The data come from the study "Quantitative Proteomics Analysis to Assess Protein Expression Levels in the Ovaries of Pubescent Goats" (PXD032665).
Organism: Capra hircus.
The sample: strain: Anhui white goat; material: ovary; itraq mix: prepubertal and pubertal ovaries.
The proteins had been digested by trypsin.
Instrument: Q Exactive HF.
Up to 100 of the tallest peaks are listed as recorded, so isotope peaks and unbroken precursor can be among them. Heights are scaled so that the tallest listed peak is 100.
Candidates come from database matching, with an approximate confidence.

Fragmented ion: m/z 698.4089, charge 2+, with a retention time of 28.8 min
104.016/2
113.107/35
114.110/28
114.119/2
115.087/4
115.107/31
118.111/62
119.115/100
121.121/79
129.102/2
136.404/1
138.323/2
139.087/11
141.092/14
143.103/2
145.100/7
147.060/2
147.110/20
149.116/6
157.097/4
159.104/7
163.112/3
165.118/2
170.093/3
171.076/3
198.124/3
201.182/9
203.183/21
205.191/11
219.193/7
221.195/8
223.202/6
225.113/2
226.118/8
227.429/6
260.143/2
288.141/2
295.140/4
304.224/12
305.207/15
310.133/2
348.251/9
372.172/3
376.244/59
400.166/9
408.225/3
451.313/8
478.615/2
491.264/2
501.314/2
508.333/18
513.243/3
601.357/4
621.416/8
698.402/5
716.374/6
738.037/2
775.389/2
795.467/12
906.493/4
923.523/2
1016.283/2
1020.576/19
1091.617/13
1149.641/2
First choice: [iTRAQ8plex]-APQC[Propionamide]LGK[iTRAQ8plex], probability 0.90
Elemental formula: C47[13C]14H106N16[15N]2O16S; Share of listed intensity explained: 67%; Neutral mass: 1394.803 Da; Order taken from the database: none
Peak identities: 113.107 -> tag reporter; 114.110 -> tag reporter; 114.119 -> tag reporter; 115.107 -> tag reporter; 118.111 -> tag reporter; 119.115 -> tag reporter; 121.121 -> tag reporter; 305.207 -> whole tag; 348.251 -> a1; 376.244 -> b1; 451.313 -> y1; 508.333 -> y2; 513.243 -> int(PQC[Propionamide]L); 601.357 -> b3; 621.416 -> y3; 775.389 -> b4; 795.467 -> y4; 906.493 -> y5-NH3; 923.523 -> y5; 1020.576 -> y6